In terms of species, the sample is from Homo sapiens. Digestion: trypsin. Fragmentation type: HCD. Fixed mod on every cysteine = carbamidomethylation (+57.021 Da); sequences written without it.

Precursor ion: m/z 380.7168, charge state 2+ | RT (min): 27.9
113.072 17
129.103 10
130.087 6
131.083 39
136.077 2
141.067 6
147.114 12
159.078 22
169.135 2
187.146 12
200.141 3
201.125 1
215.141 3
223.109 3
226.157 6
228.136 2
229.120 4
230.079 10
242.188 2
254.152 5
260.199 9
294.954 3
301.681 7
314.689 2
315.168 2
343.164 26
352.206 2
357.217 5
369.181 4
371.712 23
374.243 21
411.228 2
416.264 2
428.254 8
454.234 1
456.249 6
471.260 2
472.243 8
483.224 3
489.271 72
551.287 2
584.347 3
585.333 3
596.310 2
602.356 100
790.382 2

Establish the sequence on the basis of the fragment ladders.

The precursor sits at m/z 380.7168 with charge 2+, so the neutral mass is 759.419 Da.

Series: y; read from: C-terminus; start: water plus a proton (19.018):
y1 147.114: +128.096 = K
y2 260.199: +113.085 = L/I
y3 374.243: +114.044 = N
y4 489.271: +115.028 = D
y5 602.356: +113.085 = L/I
Remaining mass between the last y ion and MH+: 158.07 = a gap that could be A + S, or G + T

Result: [158.07]LDNLK, incomplete where a mass is shown. Mass does not tell L from I, so L stands for either.

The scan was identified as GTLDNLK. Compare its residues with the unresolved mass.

- GT: calculated 158.069, observed 158.07
Calculated mass 759.413 Da; observed 759.419 Da.

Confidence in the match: 99%
Assignments:
| m/z | ion |
|---|---|
| 147.114 | y1 |
| 260.199 | y2 |
| 374.243 | y3 |
| 489.271 | y4 |
| 602.356 | y5 |
| 301.681 | y5++ |
| 352.206 | y6++ |
| 159.078 | b2 |
| 129.103 | y1-H2O |
| 130.087 | y1-NH3 |
| 242.188 | y2-H2O |
| 357.217 | y3-NH3 |
| 471.260 | y4-H2O |
| 472.243 | y4-NH3 |
| 584.347 | y5-H2O |
| 585.333 | y5-NH3 |
| 141.067 | b2-H2O |
| 254.152 | b3-H2O |
| 369.181 | b4-H2O |
| 483.224 | b5-H2O |
| 596.310 | b6-H2O |
| 131.083 | a2 |
| 371.712 | precursor-H2O++ |
| 187.146 | TL-CO internal |
| 200.141 | NL-CO internal |
| 201.125 | LD-CO internal |
| 215.141 | TL internal |
| 228.136 | NL internal |
| 229.120 | LD internal |
| 230.079 | DN internal |
| 343.164 | LDN internal |
| 456.249 | LDNL internal |